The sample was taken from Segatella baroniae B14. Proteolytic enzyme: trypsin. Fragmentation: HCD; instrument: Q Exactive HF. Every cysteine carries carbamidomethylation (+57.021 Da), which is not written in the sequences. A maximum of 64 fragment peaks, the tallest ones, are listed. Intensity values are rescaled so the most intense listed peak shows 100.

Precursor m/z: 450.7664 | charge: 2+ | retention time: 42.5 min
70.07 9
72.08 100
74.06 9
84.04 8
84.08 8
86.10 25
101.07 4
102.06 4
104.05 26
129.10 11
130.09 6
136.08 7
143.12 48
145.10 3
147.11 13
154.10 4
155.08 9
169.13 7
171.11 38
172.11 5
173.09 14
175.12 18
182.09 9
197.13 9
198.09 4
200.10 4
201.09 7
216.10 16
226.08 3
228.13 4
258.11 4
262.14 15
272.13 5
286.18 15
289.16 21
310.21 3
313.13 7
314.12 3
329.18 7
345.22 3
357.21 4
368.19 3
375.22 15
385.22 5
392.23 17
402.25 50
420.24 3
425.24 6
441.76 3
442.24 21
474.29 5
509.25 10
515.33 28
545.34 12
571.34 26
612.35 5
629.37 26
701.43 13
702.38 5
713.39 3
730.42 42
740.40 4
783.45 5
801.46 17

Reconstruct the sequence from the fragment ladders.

The precursor at m/z 450.7664 with charge 2+ has a neutral mass of 899.518 Da.

y ladder, read from the C-terminal end, beginning with water plus a proton (19.018):
y1 175.12: +156.10 = R
y2 289.16: +114.04 = N
y3 402.25: +113.09 = L/I
y4 515.33: +113.08 = L/I
y5 629.37: +114.04 = N
y6 730.42: +101.05 = T
y7 801.46: +71.04 = A
The gap from the last y ion to the whole peptide (MH+) is 99.07, which corresponds to V

With a calculated mass of 899.519 Da, VATNILNR is the matched peptide. Telling L from I takes more than these masses.

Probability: 0.99
Ions assigned: immonium V 72.08 | y3 402.25 | a2 143.12 | y6 730.42 | b2 171.11 | y4 515.33 | y5 629.37 | immonium L/I 86.10 | y2 289.16 | y1 175.12 | y7 801.46 | y7-H2O^2 392.23 | TN internal 216.10 | AT internal 173.09 | immonium T 74.06 | AT-H2O internal 155.08 | TNI internal 329.18 | y2-NH3 272.13 | y3-NH3 385.22 | y5-NH3 612.35 | y7-H2O 783.45 | TN-H2O internal 198.09 | NI internal 228.13 | b4-H2O 368.19 | precursor-H2O^2 441.76 | AT-CO internal 145.10 | y6-NH3 713.39
Further peaks fit a co-eluting peptide: QAMPVIDK (2+, m/z 451.24): y1 147.11 | b2 200.10 | y2 262.14 | y3 375.22 | y4 474.29 | y5 571.34 | y6 702.38